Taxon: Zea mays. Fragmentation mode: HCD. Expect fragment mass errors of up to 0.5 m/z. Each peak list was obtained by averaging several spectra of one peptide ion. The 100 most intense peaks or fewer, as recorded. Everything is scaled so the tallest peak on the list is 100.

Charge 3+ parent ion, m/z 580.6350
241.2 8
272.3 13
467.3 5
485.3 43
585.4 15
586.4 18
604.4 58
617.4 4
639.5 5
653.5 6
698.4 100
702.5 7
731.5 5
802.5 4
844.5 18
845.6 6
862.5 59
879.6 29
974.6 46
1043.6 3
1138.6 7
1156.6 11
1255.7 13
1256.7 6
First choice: SLFHVNYLYWLER
Probability correct: 0.90
Theoretical neutral mass: 1738.8831 Da; Bond coverage: 5 of 12
Peak identities: 467.3 (b4-H2O+); 485.3 (b4+); 585.4 (y4-H2O+); 586.4 (y4-NH3+); 653.5 (b10-H2O++); 698.4 (b6+); 844.5 (b7-NH3+); 845.6 (b7-NH3+ M+1); 862.5 (y6-NH3+); 879.6 (y6+); 974.6 (b8+); 1138.6 (y8-H2O+); 1156.6 (y8+); 1255.7 (y9+); 1256.7 (y9+ M+1)